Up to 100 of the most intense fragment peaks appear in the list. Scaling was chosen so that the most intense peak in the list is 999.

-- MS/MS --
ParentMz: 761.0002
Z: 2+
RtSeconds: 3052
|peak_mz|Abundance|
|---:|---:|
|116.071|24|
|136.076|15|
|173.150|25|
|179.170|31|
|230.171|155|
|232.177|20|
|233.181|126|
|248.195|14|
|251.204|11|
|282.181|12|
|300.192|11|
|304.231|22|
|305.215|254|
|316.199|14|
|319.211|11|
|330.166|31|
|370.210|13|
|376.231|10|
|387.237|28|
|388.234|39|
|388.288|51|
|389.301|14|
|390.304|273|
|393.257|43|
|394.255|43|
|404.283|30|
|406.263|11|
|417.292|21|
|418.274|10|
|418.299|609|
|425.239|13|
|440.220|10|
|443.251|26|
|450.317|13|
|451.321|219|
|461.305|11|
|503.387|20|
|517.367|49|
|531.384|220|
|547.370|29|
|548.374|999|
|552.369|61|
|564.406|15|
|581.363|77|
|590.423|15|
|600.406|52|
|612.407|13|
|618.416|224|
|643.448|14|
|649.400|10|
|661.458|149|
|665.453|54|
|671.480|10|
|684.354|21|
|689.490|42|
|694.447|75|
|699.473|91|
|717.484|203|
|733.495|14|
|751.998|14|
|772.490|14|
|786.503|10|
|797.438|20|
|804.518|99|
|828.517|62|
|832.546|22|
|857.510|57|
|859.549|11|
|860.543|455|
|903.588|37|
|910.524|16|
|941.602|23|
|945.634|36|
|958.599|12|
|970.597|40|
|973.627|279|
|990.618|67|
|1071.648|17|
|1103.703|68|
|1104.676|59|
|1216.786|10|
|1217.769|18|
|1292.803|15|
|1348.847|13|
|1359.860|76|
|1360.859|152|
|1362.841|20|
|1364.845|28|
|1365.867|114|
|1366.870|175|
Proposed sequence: [TMTpro]-ILSVE[Methyl]LPK[TMTpro] (confidence 90%)
Elemental formula: C59[13C]14H127N11[15N]4O18; Calculated monoisotopic mass: 1519.9835 Da; Error: +1.6 ppm; Matched intensity: 67%; From protein: DNA replication complex GINS protein PSF3 (GINS3, Q9BRX5); Position in protein: 83-90; Organism: Homo sapiens; Measured neutral mass: 1519.986 Da; Order not shown by the fragments: none
Fragment ions: 451.321 y1, 548.374 y2, 661.458 y3, 804.518 y4, 903.588 y5, 990.618 y6, 1103.703 y7, 418.299 b1, 531.384 b2, 618.416 b3, 717.484 b4, 860.543 b5, 973.627 b6, 643.448 y3-H2O, 786.503 y4-H2O, 600.406 b3-H2O, 699.473 b4-H2O, 390.304 a1, 503.387 a2, 590.423 a3, 689.490 a4, 832.546 a5, 945.634 a6, 751.998 precursor-H2O^2+, 282.181 int(LSV-H2O), 300.192 int(LSV), 330.166 int(SVE[Methyl]), 443.251 int(LSVE[Methyl]), 305.215 cleaved tag

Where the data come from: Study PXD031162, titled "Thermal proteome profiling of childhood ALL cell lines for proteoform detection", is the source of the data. Organism(s): Homo sapiens. Recorded for this sample: material: cells; health: childhood B cell precursor acute lymphoblastic leukemia; extract: soluble protein after heat treatment; fraction: 56. Protease: trypsin. Note that the data were acquired on Q Exactive HF with HCD fragmentation.